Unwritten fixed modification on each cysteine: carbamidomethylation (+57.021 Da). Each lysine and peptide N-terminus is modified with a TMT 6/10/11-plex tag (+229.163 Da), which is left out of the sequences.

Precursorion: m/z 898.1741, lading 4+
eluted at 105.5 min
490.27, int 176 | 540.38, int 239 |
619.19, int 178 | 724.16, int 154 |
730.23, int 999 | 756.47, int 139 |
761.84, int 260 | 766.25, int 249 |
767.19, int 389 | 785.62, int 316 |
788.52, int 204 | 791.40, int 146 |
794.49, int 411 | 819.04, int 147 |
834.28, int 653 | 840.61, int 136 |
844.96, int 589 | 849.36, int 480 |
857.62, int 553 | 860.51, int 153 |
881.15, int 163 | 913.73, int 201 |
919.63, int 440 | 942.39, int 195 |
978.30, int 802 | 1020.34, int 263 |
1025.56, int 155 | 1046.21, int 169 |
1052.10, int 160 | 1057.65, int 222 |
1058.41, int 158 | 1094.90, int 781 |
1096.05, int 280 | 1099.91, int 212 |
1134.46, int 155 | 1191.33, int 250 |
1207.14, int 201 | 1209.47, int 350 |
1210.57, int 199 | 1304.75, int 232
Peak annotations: [(490.27, "y4"), (619.19, "y5"), (766.25, "y6"), (1209.47, "y10"), (819.04, "y13^2"), (1046.21, "y15^2"), (1094.90, "y16^2"), (730.23, "y16^3"), (785.62, "y17^3"), (857.62, "y20^3"), (919.63, "y22^3"), (834.28, "b6"), (1020.34, "b8"), (1134.46, "b17^2 or y9-18"), (1191.33, "b18^2 or y10-18"), (1210.57, "y10 isotope")]
Peptide call: SPGS[+79.9663]PVGEGTGS[+79.9663]PPKWQIGEQEFEALMR
P(correct): 50%
Lower-ranked matches: S[+79.9663]PGSPVGEGTGS[+79.9663]PPKWQIGEQEFEALMR 25%; SPGS[+79.9663]PVGEGT[+79.9663]GSPPKWQIGEQEFEALMR 10%
Source protein: Alpha-adducin (ADD1, P35611); Observed mass: 3588.667 Da

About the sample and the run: Taxon: Homo sapiens. Recorded for this sample: strain: HEK293T; material: cells; extract: phosphopeptide enrichment (Fe-NTA); fraction: 6. The digest was prepared with trypsin. Acquisition: CID on Orbitrap Fusion Lumos. Fragment m/z values are accurate only to about 0.5.